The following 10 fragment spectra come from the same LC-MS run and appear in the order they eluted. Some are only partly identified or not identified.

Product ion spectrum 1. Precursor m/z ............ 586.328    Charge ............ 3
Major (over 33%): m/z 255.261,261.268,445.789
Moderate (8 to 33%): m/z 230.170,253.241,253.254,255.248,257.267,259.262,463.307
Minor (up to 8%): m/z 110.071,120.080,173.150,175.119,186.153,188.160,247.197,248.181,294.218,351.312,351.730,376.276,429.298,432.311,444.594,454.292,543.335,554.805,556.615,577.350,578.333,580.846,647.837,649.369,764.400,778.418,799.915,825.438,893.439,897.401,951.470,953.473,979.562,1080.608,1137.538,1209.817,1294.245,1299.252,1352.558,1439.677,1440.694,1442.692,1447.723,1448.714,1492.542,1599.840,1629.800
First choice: (tmt)-K(tmt)NYDEAN(deam)SK(tmt)
Probability: 0.85
Assignments: tag ion = 230.170, b1++ = 294.218, y1 = 376.276, y2 = 463.307, b5++ = 554.805, y3 = 578.333, b7++ = 647.837, y4 = 649.369, y5 = 778.418, y6 = 893.439, b4 = 979.562

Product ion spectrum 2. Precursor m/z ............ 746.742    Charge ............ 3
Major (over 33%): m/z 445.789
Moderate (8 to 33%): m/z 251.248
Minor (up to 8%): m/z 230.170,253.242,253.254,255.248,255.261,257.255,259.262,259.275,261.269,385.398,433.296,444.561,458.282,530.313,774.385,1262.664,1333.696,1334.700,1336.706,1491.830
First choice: (tmt)-TQAEN(deam)NMK(tmt)GQAETK(tmt)
Probability: 0.50
Other contenders: (tmt)-TQAENNMK(tmt)GQAETK(tmt) at M+1, 0.05
Deamidation and a 13C precursor both add about 1 Da.
Assignments (first sequence): tag ion = 230.170, b3 = 530.313, b5 = 774.385

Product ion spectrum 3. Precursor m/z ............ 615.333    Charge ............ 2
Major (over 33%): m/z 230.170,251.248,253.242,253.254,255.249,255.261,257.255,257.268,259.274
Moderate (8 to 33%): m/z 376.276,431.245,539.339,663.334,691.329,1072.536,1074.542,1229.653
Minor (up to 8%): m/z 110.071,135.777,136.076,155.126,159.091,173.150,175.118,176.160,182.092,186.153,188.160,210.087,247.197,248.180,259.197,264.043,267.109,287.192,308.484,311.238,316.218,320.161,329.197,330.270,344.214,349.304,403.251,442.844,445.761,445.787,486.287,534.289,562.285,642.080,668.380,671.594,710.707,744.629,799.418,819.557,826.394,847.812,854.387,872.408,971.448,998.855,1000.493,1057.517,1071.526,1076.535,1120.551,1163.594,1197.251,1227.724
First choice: (tmt)-GGSMEYK(tmt)
Probability: 0.85
Assignments: immonium Y = 136.076, tag ion = 230.170, a1 = 259.197, b1 = 287.192, a2 = 316.218, b2 = 344.214, y1 = 376.276, a3 = 403.251, b3 = 431.245, a4 = 534.289, y2 = 539.339, b4 = 562.285, a5 = 663.334, y3 = 668.380, b5 = 691.329, y4 = 799.418, a6 = 826.394, b6 = 854.387, p = 1229.653

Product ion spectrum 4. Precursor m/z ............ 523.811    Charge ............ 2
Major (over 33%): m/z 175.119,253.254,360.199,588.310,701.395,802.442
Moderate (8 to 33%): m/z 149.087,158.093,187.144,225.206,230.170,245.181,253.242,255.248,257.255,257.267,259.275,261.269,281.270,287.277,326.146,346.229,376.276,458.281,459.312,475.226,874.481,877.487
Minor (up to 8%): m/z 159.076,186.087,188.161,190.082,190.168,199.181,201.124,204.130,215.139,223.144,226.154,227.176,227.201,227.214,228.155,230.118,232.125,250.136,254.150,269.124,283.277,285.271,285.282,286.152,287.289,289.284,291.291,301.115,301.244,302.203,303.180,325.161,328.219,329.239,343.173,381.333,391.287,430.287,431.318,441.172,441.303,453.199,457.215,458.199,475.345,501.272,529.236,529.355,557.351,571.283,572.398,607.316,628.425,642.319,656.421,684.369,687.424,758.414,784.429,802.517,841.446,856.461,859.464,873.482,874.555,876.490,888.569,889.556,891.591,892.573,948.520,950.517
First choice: not identified

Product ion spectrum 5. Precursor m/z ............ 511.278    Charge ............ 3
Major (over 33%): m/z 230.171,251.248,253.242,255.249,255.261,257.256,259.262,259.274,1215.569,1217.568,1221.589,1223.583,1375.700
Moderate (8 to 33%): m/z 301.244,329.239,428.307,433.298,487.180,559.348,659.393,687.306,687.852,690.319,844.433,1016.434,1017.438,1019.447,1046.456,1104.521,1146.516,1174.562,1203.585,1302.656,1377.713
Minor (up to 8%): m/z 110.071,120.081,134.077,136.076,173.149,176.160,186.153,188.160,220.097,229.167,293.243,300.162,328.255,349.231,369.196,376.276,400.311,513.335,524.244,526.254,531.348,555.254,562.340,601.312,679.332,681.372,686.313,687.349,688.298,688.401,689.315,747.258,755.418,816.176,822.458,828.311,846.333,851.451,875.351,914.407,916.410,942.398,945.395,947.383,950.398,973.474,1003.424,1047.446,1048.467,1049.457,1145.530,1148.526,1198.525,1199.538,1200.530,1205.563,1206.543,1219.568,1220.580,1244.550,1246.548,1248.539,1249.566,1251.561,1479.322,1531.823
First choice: (tmt)-VVMEYPEGK(tmt) with a sodium ion in place of a proton (+21.982 Da) (unlocalised)
Probability: 0.40
Assignments: immonium Y = 136.076, tag ion = 230.171, a1 = 301.244, b1 = 329.239, y1 = 376.276, a2 = 400.311, b2 = 428.307, y2 = 433.298, a3 = 531.348, b3 = 559.348, y4 = 681.372, b4 = 688.401, y5 = 844.433, b5 = 851.451, y6 = 973.474, y7 = 1104.521, y8 = 1203.585, p = 1531.823

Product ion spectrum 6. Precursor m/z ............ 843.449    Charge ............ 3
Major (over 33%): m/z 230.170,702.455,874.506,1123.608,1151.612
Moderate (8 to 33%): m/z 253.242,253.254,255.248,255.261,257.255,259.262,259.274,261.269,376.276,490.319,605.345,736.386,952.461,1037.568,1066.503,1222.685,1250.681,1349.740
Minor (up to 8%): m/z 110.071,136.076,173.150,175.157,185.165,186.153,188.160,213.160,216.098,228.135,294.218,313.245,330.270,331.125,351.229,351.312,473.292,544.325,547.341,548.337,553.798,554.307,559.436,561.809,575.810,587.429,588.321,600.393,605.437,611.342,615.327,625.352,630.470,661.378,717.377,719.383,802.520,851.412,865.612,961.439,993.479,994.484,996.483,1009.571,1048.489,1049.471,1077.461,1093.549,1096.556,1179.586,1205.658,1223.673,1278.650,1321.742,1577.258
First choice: (tmt)-K(tmt)N(deam)GDYNVVINTDMN(deam)NK(tmt)
Probability: 0.98
Assignments: immonium Y = 136.076, internal-VI-CO = 185.165, internal-VI = 213.160, internal-NT = 216.098, internal-IN = 228.135, tag ion = 230.170, b1++ = 294.218, internal-NTD = 331.125, y1 = 376.276, y2-NH3 = 473.292, y2 = 490.319, a1 = 559.436, b1 = 587.429, y3-NH3 = 588.321, y3 = 605.345, b2 = 702.455, y4 = 736.386, y5 = 851.412, b4 = 874.506, y6 = 952.461, a5 = 1009.571, b5 = 1037.568, y7-H2O = 1048.489, y7-NH3 = 1049.471, y7 = 1066.503, a6 = 1123.608, b6 = 1151.612, y8 = 1179.586, a7 = 1222.685, b7 = 1250.681, y9 = 1278.650, b8 = 1349.740

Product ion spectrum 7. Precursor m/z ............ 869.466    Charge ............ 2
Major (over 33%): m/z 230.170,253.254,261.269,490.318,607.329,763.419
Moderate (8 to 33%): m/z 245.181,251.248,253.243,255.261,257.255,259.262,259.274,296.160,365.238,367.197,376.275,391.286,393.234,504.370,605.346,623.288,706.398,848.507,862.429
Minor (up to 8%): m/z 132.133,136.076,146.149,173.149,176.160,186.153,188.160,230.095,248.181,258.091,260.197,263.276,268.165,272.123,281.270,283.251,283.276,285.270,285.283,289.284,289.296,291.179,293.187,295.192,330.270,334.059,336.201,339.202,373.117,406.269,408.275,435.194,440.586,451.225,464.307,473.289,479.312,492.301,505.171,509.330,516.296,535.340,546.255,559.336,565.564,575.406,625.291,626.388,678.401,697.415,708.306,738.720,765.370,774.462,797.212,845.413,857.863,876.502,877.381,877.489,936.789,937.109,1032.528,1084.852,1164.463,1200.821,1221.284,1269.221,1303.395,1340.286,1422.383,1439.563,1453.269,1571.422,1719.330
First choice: (tmt)-YVDVGIPC(cam)N(deam)NK(tmt)
Probability: 0.99
Assignments: immonium Y = 136.076, tag ion = 230.170, internal-GIP = 268.165, internal-DVG = 272.123, a1 = 365.238, internal-PC(cam)N(deam) = 373.117, y1 = 376.275, b1 = 393.234, a2 = 464.307, y2-NH3 = 473.289, y2 = 490.318, b2 = 492.301, y3 = 605.346, b3 = 607.329, a4 = 678.401, b4 = 706.398, b5 = 763.419, y4 = 765.370, a6 = 848.507, y5 = 862.429, b6 = 876.502, y7 = 1032.528

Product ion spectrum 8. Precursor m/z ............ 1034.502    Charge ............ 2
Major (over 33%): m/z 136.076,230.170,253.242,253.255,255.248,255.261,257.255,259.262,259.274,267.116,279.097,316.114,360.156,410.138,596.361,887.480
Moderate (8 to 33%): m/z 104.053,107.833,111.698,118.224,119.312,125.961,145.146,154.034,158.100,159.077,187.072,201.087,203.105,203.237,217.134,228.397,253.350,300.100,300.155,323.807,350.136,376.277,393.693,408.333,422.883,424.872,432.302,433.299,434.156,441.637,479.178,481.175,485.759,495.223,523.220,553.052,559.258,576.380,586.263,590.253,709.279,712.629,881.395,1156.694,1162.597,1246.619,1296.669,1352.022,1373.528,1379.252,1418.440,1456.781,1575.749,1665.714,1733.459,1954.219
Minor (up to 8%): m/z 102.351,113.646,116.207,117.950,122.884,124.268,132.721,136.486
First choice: MYDAEVIPFDYQYGK(tmt)
Probability: 0.99
Assignments: immonium M = 104.053, immonium Y = 136.076, tag ion = 230.170, a2 = 267.116, internal-AEV = 300.155, internal-DAE = 316.114, internal-YDA = 350.136, internal-PFD = 360.156, y1 = 376.277, b3 = 410.138, y2 = 433.299, internal-YDAE = 479.178, b4 = 481.175, internal-PFDY = 523.220, y3 = 596.361, b6 = 709.279, y5 = 887.480, y8 = 1246.619

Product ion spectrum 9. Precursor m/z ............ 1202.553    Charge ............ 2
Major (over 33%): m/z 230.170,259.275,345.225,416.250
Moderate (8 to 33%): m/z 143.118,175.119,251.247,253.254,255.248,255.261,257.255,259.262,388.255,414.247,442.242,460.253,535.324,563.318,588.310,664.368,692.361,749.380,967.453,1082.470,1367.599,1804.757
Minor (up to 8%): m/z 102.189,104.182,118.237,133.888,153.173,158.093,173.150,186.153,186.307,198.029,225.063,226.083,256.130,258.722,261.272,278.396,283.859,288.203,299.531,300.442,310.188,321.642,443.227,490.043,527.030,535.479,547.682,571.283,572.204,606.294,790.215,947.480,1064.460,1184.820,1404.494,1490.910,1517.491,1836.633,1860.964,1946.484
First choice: (tmt)-WFEGPTM(ox)IDDSYEQN(deam)GIR
Probability: 0.99
Assignments: y1-NH3 = 158.093, y1 = 175.119, tag ion = 230.170, internal-GPT = 256.130, y2 = 288.203, y3 = 345.225, a1 = 388.255, b1 = 416.250, y4-H2O = 442.242, y4-NH3 = 443.227, y4 = 460.253, a2 = 535.324, b2 = 563.318, y5-NH3 = 571.283, y5 = 588.310, a3 = 664.368, b3 = 692.361, b4 = 749.380, b6 = 947.480, y8 = 967.453, y9-H2O = 1064.460, y9 = 1082.470

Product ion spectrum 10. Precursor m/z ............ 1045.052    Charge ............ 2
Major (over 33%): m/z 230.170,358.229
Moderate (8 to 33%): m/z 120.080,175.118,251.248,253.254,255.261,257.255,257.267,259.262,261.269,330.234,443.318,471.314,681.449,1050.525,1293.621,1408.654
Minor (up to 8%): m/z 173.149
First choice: (tmt)-QLPIN(deam)GADFENVC(cam)ILR
Probability: 0.80
Assignments: immonium F = 120.080, y1 = 175.118, tag ion = 230.170, a1 = 330.234, b1 = 358.229, a2 = 443.318, b2 = 471.314, b4 = 681.449, y8 = 1050.525, y11 = 1293.621, y12 = 1408.654

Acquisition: The sample material stems from Mytilus galloprovincialis. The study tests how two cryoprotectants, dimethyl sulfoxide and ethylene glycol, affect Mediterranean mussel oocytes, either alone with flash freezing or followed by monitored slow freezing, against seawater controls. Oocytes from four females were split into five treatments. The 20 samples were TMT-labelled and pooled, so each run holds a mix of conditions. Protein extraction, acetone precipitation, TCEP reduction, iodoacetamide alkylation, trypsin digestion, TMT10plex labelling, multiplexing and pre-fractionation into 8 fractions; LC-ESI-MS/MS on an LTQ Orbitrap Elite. Digestion protease: trypsin. What were the spectra measured on? LTQ Orbitrap Elite.